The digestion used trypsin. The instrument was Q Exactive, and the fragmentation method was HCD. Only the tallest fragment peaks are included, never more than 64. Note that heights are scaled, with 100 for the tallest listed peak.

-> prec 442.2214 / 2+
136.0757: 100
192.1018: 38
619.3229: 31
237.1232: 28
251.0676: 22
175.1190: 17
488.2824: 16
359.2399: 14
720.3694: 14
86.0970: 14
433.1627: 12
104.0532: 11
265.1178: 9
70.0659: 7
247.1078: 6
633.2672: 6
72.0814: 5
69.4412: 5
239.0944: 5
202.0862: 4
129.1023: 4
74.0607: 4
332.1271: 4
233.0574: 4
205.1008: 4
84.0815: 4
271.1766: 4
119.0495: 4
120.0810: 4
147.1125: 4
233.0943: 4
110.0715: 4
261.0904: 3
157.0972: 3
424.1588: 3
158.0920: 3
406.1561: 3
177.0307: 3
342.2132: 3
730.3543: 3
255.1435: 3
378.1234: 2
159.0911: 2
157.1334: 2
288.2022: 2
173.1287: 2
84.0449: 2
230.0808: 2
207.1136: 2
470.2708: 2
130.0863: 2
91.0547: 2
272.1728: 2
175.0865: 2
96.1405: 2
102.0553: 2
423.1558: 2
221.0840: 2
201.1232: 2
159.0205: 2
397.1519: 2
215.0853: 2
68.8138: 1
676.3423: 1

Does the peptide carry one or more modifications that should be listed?
Modifications to report: none.

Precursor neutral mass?
Neutral mass = 2 × (m/z − 1.00728) = 882.428 Da.

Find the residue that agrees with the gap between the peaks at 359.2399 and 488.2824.
The spacing comes out at 129.0425. That corresponds to glutamate (E), residue mass 129.0426.

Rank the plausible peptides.
YTMEALR
Estimated probability: 99%

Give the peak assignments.
imm T (74.0607) | imm E-H2O (84.0449) | imm L/I (86.0970) | imm E (102.0553) | imm M (104.0532) | imm Y (136.0757) | y1-NH3 (158.0920) | y1 (175.1190) | internal TM-CO (205.1008) | internal TM-H2O (215.0853) | internal TM (233.0943) | a2 (237.1232) | b2-H2O (247.1078) | internal ME (261.0904) | b2 (265.1178) | y2-NH3 (271.1766) | y2 (288.2022) | internal MEA (332.1271) | y3-NH3 (342.2132) | y3 (359.2399) | y4-H2O (470.2708) | y4 (488.2824) | y5 (619.3229) | y6 (720.3694)

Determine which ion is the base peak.
The signal at m/z 136.0757 corresponds to imm Y, namely the immonium ion of tyrosine.

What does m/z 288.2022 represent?
That's y2 at m/z 288.2022, in other words the last 2 residues (LR), charge 1+.

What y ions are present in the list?
y1, y2, y3, y4, y5 and y6.

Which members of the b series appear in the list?
b2.